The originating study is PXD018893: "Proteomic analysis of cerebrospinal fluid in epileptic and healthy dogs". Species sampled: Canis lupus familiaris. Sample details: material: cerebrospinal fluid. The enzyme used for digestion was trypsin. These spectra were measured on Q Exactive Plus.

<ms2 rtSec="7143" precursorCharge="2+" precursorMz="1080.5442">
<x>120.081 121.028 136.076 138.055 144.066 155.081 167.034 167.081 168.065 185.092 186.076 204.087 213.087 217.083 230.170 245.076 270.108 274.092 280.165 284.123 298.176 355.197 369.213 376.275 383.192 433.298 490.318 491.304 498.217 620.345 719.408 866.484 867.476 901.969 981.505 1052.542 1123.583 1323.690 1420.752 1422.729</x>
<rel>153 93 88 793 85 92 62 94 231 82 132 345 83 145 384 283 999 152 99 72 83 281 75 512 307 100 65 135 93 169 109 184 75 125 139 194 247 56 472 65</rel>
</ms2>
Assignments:
376.275,y1 +K(+229.16)
491.304,y2 +D
620.345,y3 +E
719.408,y4 +V
866.484,y5 +F
981.505,y6 +D
1052.542,y7 +A
1123.583,y8 +A
1323.690,y10 +SL
1420.752,y11 +P
901.969,y15^2
245.076,b2 +DE
217.083,a2
270.108,int. PGD
280.165,int. LPS-H2O
298.176,int. LPS
369.213,int. PSLA
383.192,int. LPGD
120.081,F immonium
230.170,whole tag
Ranking: {"DELPGDLPSLAADFVEDK(+229.16)": "99%"}
PTMs: a TMT 6/10/11-plex tag on K18
Elemental formula: C93[13C]4H151N20[15N]O34
Explained intensity: 61%
Bond coverage: 12 of 17
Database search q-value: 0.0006
Order taken from the database: D1-E2, P4-L7, S9-L10